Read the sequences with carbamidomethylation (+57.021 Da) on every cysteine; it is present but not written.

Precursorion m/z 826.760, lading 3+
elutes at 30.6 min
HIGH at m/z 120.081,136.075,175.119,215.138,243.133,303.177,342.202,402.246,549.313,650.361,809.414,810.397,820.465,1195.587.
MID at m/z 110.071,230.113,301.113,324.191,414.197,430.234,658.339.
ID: EIVSTQIANDLVNNM(ox)GITFVQR (highly likely)
Monoisotopic mass: 2477.2584 Da
Explained intensity: 87%
Bond coverage: 10 of 21
Neutral mass: 2477.258 Da
Order not fixed by the main ion series: E1-I2, S4-Q6, I7-V12, N13-M15, G16-I17
What each peak is: 120.08 imm(F), 175.12 y1, 215.14 a2, 230.11 internal-TQ, 243.13 b2, 301.11 internal-AND, 303.18 y2, 324.19 b3-H2O, 342.20 b3, 402.25 y3, 414.20 internal-IAND, 549.31 y4, 650.36 y5, 658.34 b6, 810.40 y14-NH3^2, 820.47 y7, 1195.59 y10

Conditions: Sample conditions: material: biological traces on historical clothing; extract: SDS-PAGE single band, trypsin digest. Proteins were proteolysed with trypsin. The instrument was Orbitrap Astral.